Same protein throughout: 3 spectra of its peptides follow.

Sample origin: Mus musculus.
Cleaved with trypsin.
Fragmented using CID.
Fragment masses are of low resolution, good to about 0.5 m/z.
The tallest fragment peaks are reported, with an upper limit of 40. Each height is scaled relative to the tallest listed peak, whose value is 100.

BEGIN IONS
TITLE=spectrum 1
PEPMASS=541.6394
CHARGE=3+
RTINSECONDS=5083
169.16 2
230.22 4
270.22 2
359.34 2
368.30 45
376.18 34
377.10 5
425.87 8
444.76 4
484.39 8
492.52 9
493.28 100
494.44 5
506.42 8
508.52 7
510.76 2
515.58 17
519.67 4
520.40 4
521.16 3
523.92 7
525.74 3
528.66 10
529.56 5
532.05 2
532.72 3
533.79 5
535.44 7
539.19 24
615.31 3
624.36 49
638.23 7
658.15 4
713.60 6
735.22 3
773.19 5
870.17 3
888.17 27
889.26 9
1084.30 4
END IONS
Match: [+229.1629]-LSEVDDPVYK[+229.1629]
Posterior probability: 0.99
Fragment annotation: 270.22 y2²⁺, 368.30 y4²⁺, 376.18 y1, 377.10 y1 isotope, 425.87 y5²⁺, 444.76 b6²⁺, 484.39 b7-H2O²⁺, 493.28 b7²⁺, 532.72 y7²⁺, 533.79 b8-H2O²⁺, 539.19 y2, 615.31 b9-H2O²⁺, 624.36 b9²⁺, 638.23 y3, 658.15 b4, 735.22 y4, 773.19 b5, 870.17 b6-H2O, 888.17 b6, 889.26 b6 isotope, 1084.30 b8

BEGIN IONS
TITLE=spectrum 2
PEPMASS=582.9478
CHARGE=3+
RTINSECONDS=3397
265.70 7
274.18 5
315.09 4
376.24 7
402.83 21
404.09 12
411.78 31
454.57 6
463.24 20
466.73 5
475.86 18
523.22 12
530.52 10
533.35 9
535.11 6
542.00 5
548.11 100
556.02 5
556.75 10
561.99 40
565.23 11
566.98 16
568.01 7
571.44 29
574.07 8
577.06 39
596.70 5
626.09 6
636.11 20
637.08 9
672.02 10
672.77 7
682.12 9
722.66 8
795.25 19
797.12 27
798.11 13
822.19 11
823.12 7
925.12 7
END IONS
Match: [+229.1629]-TGFTWQDDYTQR
Posterior probability: 0.99
Fragment annotation: 404.09 y3, 411.78 b5²⁺, 463.24 y7²⁺, 466.73 b6-H2O²⁺, 475.86 b6²⁺, 533.35 b7²⁺, 535.11 b3, 556.02 y8²⁺, 566.98 y4, 568.01 y4 isotope, 577.06 prec-H2O³⁺, 636.11 b4, 637.08 b4 isotope, 672.02 b9²⁺, 682.12 y5, 722.66 b10²⁺, 797.12 y6, 798.11 y6 isotope, 822.19 b5, 823.12 b5 isotope, 925.12 y7

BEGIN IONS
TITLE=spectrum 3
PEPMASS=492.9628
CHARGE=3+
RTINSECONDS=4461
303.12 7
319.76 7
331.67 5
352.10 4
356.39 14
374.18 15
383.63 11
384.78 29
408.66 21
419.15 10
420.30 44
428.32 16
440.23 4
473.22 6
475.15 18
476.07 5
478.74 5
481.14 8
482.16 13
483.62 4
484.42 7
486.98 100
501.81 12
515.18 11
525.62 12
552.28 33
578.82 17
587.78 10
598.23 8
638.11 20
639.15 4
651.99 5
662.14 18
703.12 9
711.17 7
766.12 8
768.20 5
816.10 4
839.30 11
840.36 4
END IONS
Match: [+229.1629]-LIAALGAYTAQR
Posterior probability: 0.99
Fragment annotation: 303.12 y2, 374.18 y3, 383.63 y7²⁺, 384.78 b6²⁺, 420.30 b7²⁺, 440.23 y8²⁺, 475.15 y4, 476.07 y4 isotope, 486.98 prec-H2O³⁺, 501.81 b8²⁺, 552.28 b9²⁺, 578.82 b10-H2O²⁺, 587.78 b10²⁺, 598.23 b4, 638.11 y5, 639.15 y5 isotope, 651.99 b11²⁺, 711.17 b5, 766.12 y7, 768.20 b6, 839.30 b7, 840.36 b7 isotope

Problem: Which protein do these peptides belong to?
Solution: Receptor-type tyrosine-protein phosphatase N2 (Ptprn2, P80560).

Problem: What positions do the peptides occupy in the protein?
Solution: TGFTWQDDYTQR (91-102), LIAALGAYTAQR (238-249), LSEVDDPVYK (367-376).

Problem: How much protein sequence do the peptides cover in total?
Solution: The sequence coverage is 34 of 1001 residues, equal to 3%.